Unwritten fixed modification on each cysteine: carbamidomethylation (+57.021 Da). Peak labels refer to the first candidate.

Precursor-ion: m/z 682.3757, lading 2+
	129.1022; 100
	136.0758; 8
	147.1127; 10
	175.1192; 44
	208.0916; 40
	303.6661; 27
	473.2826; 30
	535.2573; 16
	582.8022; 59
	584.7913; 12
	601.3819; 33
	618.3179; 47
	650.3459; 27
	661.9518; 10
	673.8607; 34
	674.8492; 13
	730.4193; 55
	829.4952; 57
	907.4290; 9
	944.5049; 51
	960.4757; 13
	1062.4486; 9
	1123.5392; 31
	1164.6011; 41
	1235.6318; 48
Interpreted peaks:
ion	m/z
y1	175.1192
y4	473.2826
y5	601.3819
y6	730.4193
y7	829.4952
y8	944.5049
y10	1164.6011
y10^2	582.8022
y11	1235.6318
y11^2	618.3179
b5	535.2573
p-NH3^2	673.8607
immonium Y	136.0758
Putative IDs:
* KAGYDVEKAQVR	confident, 99%
Modifications: none
Elemental formula: C59H98N18O19
Matched intensity: 64%
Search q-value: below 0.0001
Precursor neutral mass: 1362.737 Da
Residues whose order the peaks leave open: G3-Y4, A9-V11

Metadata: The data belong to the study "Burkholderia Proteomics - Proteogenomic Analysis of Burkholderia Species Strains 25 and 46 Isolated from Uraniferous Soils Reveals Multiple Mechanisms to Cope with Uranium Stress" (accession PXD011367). The specimen is from Burkholderia sp. H5.7(2011). Experimental condition: strain: SRS-46; genome: SAMN08567954; material: cells; treatment: uranyl nitrate; dose: 1000 µM uranium; time: 1 day; medium: 4 M medium with 0.04% yeast extract. Digested with trypsin. Run on Q Exactive.